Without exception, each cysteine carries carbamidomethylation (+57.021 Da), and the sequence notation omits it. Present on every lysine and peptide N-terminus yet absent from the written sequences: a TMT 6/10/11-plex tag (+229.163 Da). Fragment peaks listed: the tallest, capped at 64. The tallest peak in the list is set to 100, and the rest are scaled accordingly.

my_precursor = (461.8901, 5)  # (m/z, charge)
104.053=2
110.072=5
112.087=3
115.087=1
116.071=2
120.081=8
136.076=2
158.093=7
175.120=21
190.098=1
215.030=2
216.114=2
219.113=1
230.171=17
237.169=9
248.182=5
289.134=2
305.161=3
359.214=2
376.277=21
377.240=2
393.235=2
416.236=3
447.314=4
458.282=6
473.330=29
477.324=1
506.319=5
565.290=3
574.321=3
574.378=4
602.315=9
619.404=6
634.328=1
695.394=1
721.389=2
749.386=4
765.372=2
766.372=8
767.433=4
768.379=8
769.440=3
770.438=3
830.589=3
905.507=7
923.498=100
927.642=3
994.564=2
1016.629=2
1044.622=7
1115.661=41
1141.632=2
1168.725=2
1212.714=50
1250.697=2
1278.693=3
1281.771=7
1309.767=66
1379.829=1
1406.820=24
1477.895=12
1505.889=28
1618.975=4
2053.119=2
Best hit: RGDKEAPPPVLLTPK
Probability: 0.99
Modified residues: only the fixed ones; Explained intensity: 54%; Protein: Protein PRRC2A (PRRC2A, P48634)
Labelled peaks: 376.28 y1 +K, 473.33 y2 +P, 237.17 y2++, 574.38 y3 +T, 1044.62 b5, 1115.66 b6 +A, 1212.71 b7 +P, 1309.77 b8 +P, 1406.82 b9 +P, 1505.89 b10 +V, 1618.98 b11 +L, 695.39 b9-NH3++, 1016.63 a5, 1281.77 a8, 1477.90 a10, 112.09 imm(R-NH3), 230.17 intact tag

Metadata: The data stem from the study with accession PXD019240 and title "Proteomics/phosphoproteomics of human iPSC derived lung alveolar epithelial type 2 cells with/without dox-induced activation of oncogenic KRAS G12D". Biological source: Homo sapiens. Recorded for this sample: strain: iPSC line with NKX2-1 GFP and SFTPC tdTomato reporters; material: iPSC-derived alveolar epithelial type 2 cells; genotype: doxycycline-inducible KRAS G12D in AAVS1; extract: whole proteome; tmt mix: doxycycline vs vehicle. Protease: trypsin. Instrument: Q Exactive HF-X. Note that fragments of known charge are reported as if singly charged.